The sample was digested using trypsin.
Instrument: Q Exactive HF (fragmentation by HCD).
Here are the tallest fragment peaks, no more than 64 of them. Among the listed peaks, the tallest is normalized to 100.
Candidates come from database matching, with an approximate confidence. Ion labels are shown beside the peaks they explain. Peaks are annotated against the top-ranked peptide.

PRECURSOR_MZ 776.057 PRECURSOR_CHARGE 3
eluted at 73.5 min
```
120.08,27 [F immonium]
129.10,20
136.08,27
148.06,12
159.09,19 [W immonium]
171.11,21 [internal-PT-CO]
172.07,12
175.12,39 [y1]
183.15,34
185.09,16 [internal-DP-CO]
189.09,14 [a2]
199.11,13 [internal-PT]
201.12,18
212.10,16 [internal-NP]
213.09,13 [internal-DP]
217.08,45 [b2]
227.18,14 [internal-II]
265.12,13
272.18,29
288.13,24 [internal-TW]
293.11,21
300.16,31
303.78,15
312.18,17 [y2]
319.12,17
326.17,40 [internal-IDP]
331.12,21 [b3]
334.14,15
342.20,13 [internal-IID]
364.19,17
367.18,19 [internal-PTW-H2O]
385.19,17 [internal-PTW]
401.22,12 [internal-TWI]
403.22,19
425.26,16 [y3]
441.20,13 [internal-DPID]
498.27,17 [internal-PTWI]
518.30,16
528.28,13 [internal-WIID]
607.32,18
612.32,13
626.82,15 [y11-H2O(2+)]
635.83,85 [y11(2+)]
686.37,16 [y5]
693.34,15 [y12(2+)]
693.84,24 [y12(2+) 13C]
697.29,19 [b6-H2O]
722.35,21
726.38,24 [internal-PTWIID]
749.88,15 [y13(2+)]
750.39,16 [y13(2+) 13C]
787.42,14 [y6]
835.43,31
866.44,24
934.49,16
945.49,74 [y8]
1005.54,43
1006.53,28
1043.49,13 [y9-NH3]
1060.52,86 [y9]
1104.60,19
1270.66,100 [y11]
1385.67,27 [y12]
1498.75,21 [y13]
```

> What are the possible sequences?
TDNPTWIIDPIDGTTNFIHR, probability 99%